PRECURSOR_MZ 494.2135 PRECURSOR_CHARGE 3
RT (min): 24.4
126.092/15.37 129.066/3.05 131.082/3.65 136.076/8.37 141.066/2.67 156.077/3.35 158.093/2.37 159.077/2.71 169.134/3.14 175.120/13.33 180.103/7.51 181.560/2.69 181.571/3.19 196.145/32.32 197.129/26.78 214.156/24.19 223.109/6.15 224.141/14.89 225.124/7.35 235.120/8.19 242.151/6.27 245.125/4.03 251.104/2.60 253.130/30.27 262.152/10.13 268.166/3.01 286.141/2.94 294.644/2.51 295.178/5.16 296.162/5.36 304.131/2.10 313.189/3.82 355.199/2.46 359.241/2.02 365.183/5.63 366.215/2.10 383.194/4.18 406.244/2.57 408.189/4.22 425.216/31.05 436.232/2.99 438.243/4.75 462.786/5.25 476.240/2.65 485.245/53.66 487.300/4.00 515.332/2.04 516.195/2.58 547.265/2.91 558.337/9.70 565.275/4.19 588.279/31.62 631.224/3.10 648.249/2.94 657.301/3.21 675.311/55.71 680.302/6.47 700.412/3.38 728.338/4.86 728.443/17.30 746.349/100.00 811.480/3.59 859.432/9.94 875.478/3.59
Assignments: imm K(ac)-NH3 at 126.092; y1-NH3 at 158.093; y1 at 175.120; b2 at 286.141; y3 at 436.232; b4 at 516.195; y4-H2O at 547.265; y4 at 565.275; b5 at 631.224; y5 at 680.302
Rank 1: K[Acetyl]DDDDK[Acetyl]DENFR - low
Observed mass: 1479.619 Da

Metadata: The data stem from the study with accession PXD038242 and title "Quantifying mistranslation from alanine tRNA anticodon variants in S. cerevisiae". Derived from Saccharomyces cerevisiae. Conditions of this sample: material: cells; medium: medium lacking leucine and uracil. Peptides were generated by digestion with trypsin. Spectra were recorded on Orbitrap Eclipse using HCD fragmentation.